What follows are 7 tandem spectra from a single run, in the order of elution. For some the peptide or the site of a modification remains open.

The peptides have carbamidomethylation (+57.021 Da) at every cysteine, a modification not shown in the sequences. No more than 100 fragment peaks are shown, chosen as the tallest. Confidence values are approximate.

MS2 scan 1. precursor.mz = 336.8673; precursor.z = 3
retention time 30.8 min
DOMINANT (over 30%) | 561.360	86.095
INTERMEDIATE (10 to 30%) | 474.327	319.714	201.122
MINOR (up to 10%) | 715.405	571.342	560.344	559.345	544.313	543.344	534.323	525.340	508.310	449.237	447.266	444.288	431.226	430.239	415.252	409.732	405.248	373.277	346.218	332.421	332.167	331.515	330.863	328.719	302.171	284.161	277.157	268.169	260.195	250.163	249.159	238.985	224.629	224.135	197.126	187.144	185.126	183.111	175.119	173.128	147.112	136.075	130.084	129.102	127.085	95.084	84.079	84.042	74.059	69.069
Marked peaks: y1 = 175.119, y2 = 346.218, y3 = 447.266, y3 2+ = 224.135, y4 = 560.344, b2 = 277.157, b4 = 449.237, y3-NH3 = 430.239, y6-NH3 = 715.405, b4-H2O = 431.226, b5-H2O = 544.313, a2 = 249.159, precursor-H2O 3+ = 330.863, int. IA = 185.126, Imm-T = 74.059, Imm-L/I = 86.095, Imm-Y = 136.075
Best hit: YIATITK(carb)R
Confidence: moderate, 65%

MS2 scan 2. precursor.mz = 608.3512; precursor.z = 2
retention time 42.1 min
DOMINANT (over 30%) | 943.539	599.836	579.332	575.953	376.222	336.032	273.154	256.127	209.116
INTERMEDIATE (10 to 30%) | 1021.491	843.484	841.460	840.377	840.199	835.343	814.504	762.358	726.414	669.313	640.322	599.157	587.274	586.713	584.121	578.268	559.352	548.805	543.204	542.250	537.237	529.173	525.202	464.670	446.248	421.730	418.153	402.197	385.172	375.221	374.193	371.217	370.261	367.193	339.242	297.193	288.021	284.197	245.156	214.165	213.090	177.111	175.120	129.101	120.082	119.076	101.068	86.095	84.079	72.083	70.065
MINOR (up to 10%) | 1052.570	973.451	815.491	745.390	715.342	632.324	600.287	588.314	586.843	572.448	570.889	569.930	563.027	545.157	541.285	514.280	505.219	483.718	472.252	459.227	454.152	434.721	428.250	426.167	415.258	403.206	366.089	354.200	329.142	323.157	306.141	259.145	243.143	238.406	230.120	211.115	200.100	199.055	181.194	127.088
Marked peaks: y3 = 375.221, y5 = 559.352, y8 = 814.504, y9 = 943.539, b2 = 273.154, b3 = 402.197, b4 = 459.227, y1-H2O = 129.101, y4-H2O = 428.250, b2-NH3 = 256.127, b3-NH3 = 385.172, b6-NH3 = 640.322, b10-NH3 = 1052.570, a2 = 245.156, precursor-NH3 2+ = 599.836, int. VLA = 284.197, Imm-V = 72.083, Imm-K-NH3 = 84.079, Imm-L/I = 86.095
Best hit: TK(carb)EGVVLAVEK
Confidence: moderate, 80%
Alternative assignments: (carb)-TKEGVVLAVEK (very weak, 5%)
Protein: Proteasome subunit alpha type (L484_024735, W9RD00)
Location: 52-62

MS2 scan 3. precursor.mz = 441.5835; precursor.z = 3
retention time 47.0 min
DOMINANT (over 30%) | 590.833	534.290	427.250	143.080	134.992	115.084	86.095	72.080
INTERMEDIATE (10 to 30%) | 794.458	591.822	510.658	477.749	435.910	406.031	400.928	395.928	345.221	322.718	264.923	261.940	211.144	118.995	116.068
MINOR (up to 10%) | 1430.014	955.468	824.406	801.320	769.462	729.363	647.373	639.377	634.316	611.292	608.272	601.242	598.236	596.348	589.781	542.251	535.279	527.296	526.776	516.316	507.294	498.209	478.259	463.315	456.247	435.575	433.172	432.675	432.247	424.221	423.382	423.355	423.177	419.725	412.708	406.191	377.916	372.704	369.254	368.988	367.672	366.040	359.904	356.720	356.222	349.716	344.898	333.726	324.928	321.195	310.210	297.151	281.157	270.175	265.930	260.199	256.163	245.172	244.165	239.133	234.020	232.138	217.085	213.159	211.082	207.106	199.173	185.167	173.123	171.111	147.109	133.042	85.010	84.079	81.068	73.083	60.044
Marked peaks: y2 = 244.165, y7 = 794.458, y8 2+ = 477.749, y9 2+ = 534.290, y10 2+ = 590.833, b1 = 143.080, b2 = 256.163, a1 = 115.084, precursor-H2O 3+ = 435.575, precursor-NH3 3+ = 435.910, int. LG = 171.111, int. LCSH = 498.209, Imm-S = 60.044, Imm-V = 72.080, Imm-L/I = 86.095, Imm-C(cam) = 133.042, Imm-V isotope = 73.083
Best hit: (carb)-VILCSHLGRPK
Confidence: strong, 85%
Formula: C57H99N19O15S
Mass error: -0.2 ppm
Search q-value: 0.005
Protein: Phosphoglycerate kinase (L484_003013, W9QWX1)
Location: 59-69

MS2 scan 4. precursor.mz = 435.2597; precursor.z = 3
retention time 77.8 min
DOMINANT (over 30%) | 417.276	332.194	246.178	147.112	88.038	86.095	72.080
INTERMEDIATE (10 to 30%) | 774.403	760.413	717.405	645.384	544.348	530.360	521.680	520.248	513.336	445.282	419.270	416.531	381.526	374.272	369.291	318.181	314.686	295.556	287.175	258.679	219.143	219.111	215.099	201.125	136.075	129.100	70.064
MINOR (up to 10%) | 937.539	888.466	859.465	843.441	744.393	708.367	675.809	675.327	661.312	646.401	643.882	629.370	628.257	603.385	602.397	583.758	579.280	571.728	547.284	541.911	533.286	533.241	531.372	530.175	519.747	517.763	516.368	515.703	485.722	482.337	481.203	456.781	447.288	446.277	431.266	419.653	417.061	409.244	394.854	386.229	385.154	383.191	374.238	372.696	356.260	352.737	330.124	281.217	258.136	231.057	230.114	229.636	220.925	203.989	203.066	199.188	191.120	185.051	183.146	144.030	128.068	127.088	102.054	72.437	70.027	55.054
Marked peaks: y1 = 147.112, y2 = 246.178, y3 = 417.276, y4 = 530.360, y5 = 645.384, y6 = 760.413, y7 = 859.465, y10 3+ = 386.229, b2 = 219.111, b3 = 332.194, b4 = 445.282, b5 = 544.348, b7 = 774.403, y1-H2O = 129.100, y4-NH3 = 513.336, y5-NH3 2+ = 314.686, a2 = 191.120, int. DD-CO = 203.066, int. VD = 215.099, int. DD = 231.057, int. VDD = 330.124, Imm-V = 72.080, Imm-L/I = 86.095, Imm-D = 88.038
Best hit: FALLVDDLK(carb)VK
Confidence: strong, 90%
Formula: C61H102N14O17
Mass error: +1.9 ppm
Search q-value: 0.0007
Protein: Glutaredoxin-dependent peroxiredoxin (L484_001936, W9SEV0)
Location: 130-140

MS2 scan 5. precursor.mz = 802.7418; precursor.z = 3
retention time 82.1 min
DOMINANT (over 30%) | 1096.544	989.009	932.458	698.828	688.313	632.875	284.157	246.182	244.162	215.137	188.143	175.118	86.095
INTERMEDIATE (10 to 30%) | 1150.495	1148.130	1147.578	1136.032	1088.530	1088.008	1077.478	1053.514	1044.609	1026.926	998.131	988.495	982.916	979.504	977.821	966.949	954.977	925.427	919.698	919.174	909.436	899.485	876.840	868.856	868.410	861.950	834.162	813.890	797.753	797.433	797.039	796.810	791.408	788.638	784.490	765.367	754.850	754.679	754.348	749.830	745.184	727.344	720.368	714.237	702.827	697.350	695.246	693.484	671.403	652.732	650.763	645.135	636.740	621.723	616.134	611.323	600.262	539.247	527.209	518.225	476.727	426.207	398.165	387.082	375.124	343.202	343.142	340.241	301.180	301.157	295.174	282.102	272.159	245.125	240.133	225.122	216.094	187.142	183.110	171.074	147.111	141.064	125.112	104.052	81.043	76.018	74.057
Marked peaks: no ion series assigned
Best hit: unidentified

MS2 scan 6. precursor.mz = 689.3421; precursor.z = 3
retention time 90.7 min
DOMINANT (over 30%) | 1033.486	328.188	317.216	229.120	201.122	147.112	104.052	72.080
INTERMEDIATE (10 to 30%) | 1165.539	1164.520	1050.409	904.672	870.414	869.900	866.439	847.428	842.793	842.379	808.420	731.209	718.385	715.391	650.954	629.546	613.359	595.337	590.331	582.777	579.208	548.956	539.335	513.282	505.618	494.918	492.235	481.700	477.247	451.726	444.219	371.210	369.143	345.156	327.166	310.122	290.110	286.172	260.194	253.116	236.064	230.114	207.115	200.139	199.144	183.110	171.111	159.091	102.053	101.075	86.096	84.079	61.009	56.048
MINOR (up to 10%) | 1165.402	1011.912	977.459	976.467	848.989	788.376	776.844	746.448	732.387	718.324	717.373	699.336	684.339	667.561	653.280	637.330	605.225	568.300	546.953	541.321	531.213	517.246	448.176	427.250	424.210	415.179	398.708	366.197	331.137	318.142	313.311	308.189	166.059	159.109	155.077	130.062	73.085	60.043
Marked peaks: y1 = 147.112, y2 = 260.194, y3 = 317.216, y3 2+ = 159.109, y4 = 477.247, y5 = 590.331, y6 = 718.385, y7 = 847.428, y7 2+ = 424.210, y8 = 976.467, y9 2+ = 517.246, y10 = 1164.520, y10 2+ = 582.777, y14 2+ = 776.844, y16 2+ = 869.900, b2 = 229.120, b3 = 328.188, b4 = 427.250, b6 = 613.359, b10 = 1033.486, y12-NH3 2+ = 653.280, y13-H2O 2+ = 718.324, b6-H2O = 595.337, a2 = 201.122, int. GL = 171.111, int. VV = 199.144, int. VVS = 286.172, Imm-S = 60.043, Imm-V = 72.080, Imm-K-NH3 = 84.079, Imm-L/I = 86.096, Imm-E = 102.053, Imm-M = 104.052
Best hit: DLVVSVMSAMGEEQICGLK
Confidence: moderate, 75%

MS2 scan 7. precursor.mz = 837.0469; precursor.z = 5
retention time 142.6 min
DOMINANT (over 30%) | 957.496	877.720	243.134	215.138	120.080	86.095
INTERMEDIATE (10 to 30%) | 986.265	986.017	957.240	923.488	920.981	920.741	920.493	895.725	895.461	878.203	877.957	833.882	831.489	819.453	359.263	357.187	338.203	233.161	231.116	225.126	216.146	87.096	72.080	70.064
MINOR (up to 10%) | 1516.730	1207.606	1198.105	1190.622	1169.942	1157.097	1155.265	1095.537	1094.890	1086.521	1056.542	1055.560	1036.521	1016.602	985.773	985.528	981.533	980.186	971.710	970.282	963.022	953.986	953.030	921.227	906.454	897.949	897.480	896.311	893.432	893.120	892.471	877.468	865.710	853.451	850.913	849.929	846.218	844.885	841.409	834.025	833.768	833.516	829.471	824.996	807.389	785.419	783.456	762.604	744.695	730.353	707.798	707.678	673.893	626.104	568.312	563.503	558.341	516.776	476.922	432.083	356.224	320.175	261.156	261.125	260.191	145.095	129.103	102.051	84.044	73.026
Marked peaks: y3 = 359.263, y7 = 831.489, y9 = 1016.602, y13 2+ = 673.893, y15 2+ = 819.453, y24 3+ = 893.120, b2 = 243.134, b3 = 356.224, y1-H2O = 129.103, b2-H2O = 225.126, b3-H2O = 338.203, a2 = 215.138, Imm-P = 70.064, Imm-V = 72.080, Imm-E-H2O = 84.044, Imm-L/I = 86.095, Imm-F = 120.080
Best hit: ELLFTAPGALQYLSGVILFEETLYQSTAAGKPFVEVLK with a potassium ion in place of a proton (+37.956 Da); the site is not settled
Confidence: very weak, 25%

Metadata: The sample was prepared from Morus alba. The sample: material: suspension culture cells; extract: total protein, phenol extraction, tryptic digest. Protein digestion was performed with trypsin. Instrument = 6550 iFunnel Q-TOF LC/MS; fragmentation = CID.